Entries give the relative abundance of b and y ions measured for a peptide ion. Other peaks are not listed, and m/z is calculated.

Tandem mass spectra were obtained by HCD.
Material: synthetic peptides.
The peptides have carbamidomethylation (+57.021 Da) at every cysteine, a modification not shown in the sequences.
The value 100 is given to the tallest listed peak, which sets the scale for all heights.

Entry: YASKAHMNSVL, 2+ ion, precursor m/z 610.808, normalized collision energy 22
231.1703 5 y2
235.1077 14 b2
452.2107 9 b8++
493.7580 9 y9++
495.7267 32 b9++
545.2609 100 b10++
658.3307 9 b6
789.3712 5 b7
986.5088 9 y9

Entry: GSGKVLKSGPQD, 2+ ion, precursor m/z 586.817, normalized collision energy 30
330.1772 25 b4
359.1561 30 y3
416.1776 15 y4
429.2456 65 b5
486.2797 15 y9++
503.2096 25 y5
514.7904 35 y10++
520.2984 25 b11++
542.3297 45 b6
558.3064 15 y11++
631.3046 45 y6
670.4246 15 b7
744.3887 100 y7
757.4567 5 b8
814.4781 10 b9
843.4570 95 y8

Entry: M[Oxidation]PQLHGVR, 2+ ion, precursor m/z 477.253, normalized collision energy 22
175.1190 45 y1
245.0954 37 b2
331.2088 83 y3
355.2088 75 y6++
373.1540 43 b3
403.7352 76 y7++
486.2381 51 b4
581.3518 100 y5
623.2970 36 b5
709.4104 70 y6
779.3868 29 b7
806.4631 59 y7

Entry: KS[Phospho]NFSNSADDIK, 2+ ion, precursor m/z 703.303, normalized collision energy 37
147.1128 100 y1
260.1969 87 y2
375.2238 13 y3
490.2508 19 y4
561.2878 19 y5
648.3199 19 y6
762.3629 21 y7
849.3948 32 y8
996.4633 19 y9
1110.5062 17 y10

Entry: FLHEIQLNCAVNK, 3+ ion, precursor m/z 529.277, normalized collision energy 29
147.1128 16 y1
216.1343 1 y4++
261.1598 60 b2
296.1496 10 y5++
320.6763 7 b5++
353.1711 7 y6++
360.2242 38 y3
384.7056 29 b6++
398.2187 25 b3
409.7131 2 y7++
431.2613 43 y4
441.2476 4 b7++
498.2691 7 b8++
527.2612 61 b4
578.2844 7 b9++
591.2919 83 y5
640.3453 60 b5
663.3351 6 y11++
705.3348 100 y6
768.4039 89 b6
818.4189 43 y7
881.4880 21 b7
995.5309 8 b8